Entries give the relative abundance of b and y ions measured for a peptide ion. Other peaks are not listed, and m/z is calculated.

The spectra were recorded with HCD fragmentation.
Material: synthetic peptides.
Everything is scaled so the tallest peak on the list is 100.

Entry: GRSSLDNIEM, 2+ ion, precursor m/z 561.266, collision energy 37
pic 150.0583 / 26 [y1]
pic 214.1299 / 1 [b2]
pic 251.1426 / 1 [b5++]
pic 279.1009 / 2 [y2]
pic 308.6561 / 1 [b6++]
pic 365.6776 / 1 [b7++]
pic 388.1939 / 3 [b4]
pic 422.2196 / 3 [b8++]
pic 501.2780 / 8 [b5]
pic 616.3049 / 50 [b6]
pic 730.3478 / 100 [b7]
pic 843.4319 / 14 [b8]
pic 972.4745 / 10 [b9]

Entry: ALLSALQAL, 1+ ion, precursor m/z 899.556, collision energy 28
pic 132.1019 / 4 [y1]
pic 185.1284 / 14 [b2]
pic 203.1390 / 1 [y2]
pic 298.2125 / 19 [b3]
pic 331.1976 / 19 [y3]
pic 385.2445 / 22 [b4]
pic 444.2816 / 14 [y4]
pic 456.2816 / 100 [b5]
pic 515.3188 / 4 [y5]
pic 569.3657 / 56 [b6]
pic 602.3508 / 5 [y6]
pic 697.4243 / 36 [b7]
pic 715.4349 / 4 [y7]
pic 768.4614 / 41 [b8]

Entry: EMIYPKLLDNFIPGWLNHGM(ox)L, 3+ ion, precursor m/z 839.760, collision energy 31
pic 132.1019 / 1 [y1]
pic 261.0904 / 22 [b2]
pic 279.1373 / 1 [y2]
pic 336.1588 / 2 [y3]
pic 374.1744 / 17 [b3]
pic 473.2177 / 13 [y4]
pic 520.7527 / 51 [y9++]
pic 537.2377 / 5 [b4]
pic 577.2948 / 4 [y10++]
pic 587.2606 / 11 [y5]
pic 609.3154 / 5 [b10++]
pic 682.8496 / 7 [b11++]
pic 700.3447 / 8 [y6]
pic 875.4695 / 3 [b7]
pic 886.4240 / 5 [y7]
pic 943.4454 / 10 [y8]
pic 988.5536 / 4 [b8]
pic 1040.4982 / 100 [y9]
pic 1072.5535 / 2 [y18++]
pic 1103.5806 / 6 [b9]
pic 1153.5823 / 4 [y10]
pic 1217.6234 / 17 [b10]
pic 1364.6919 / 12 [b11]
pic 1477.7760 / 4 [b12]

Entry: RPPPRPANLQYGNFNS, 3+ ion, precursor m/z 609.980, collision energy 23
pic 220.0928 / 17 [y2]
pic 254.1611 / 1 [b2]
pic 302.6875 / 1 [b5++]
pic 367.1612 / 3 [y3]
pic 386.7325 / 1 [b7++]
pic 443.7539 / 1 [b8++]
pic 481.2041 / 1 [y4]
pic 500.2960 / 7 [b9++]
pic 538.2256 / 1 [y5]
pic 564.3253 / 46 [b10++]
pic 645.8569 / 37 [b11++]
pic 674.3677 / 20 [b12++]
pic 701.2889 / 2 [y6]
pic 731.3891 / 100 [b13++]
pic 804.9233 / 84 [b14++]
pic 829.3475 / 1 [y7]
pic 861.9448 / 10 [b15++]